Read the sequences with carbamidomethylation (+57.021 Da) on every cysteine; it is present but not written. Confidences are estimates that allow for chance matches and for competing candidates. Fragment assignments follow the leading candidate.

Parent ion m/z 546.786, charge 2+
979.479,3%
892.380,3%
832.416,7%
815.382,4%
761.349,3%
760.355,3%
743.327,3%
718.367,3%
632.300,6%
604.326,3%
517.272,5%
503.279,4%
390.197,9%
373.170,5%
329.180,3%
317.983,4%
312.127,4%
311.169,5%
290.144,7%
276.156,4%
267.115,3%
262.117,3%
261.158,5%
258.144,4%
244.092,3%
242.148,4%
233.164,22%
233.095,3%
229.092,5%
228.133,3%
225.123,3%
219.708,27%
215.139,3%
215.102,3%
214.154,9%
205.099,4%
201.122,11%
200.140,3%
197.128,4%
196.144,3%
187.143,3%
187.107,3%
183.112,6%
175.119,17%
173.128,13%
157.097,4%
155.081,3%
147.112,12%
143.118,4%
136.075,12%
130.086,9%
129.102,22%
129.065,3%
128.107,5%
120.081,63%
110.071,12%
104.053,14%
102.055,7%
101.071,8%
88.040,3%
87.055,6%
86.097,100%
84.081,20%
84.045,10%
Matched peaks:
- imm(E-H2O), 84.05
- imm(K-NH3), 84.08
- imm(L/I), 86.10
- imm(N), 87.06
- imm(E), 102.06
- imm(F), 120.08
- y1-H2O, 129.10
- y1-NH3, 130.09
- y1, 147.11
- internal TL-CO, 187.14
- internal TL-H2O, 197.13
- internal LN-CO, 200.14
- internal TL, 215.14
- internal LN, 228.13
- internal NN, 229.09
- a2, 233.16
- internal NE, 244.09
- y2-H2O, 258.14
- b2, 261.16
- internal FN, 262.12
- y2, 276.16
- internal NTL-H2O, 311.17
- internal NTL, 329.18
- y3-NH3, 373.17
- y3, 390.20
- y4, 503.28
- y5, 604.33
- y6, 718.37
- y7-NH3, 815.38
- y7, 832.42
- y8, 979.48
Best match: IFNNTLNEK 99%
Modified residues: none | Calculated mass: 1091.5611 Da | Cleavages seen: 8 of 8 | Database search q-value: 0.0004 | Observed mass: 1091.557 Da | Residues the ladder does not order: none

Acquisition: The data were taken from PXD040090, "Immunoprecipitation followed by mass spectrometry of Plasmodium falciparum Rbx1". The sample derives from Plasmodium falciparum 3D7. Interaction partners of the Plasmodium falciparum RING-box protein Rbx1 were identified by Myc-Trap immunoprecipitation from parasites episomally expressing myc-tagged PfRbx1. Wild type D10 parasites processed the same way served as the control, with three experiments each. Proteolysis was carried out with trypsin. Instrument: Q Exactive HF, HCD.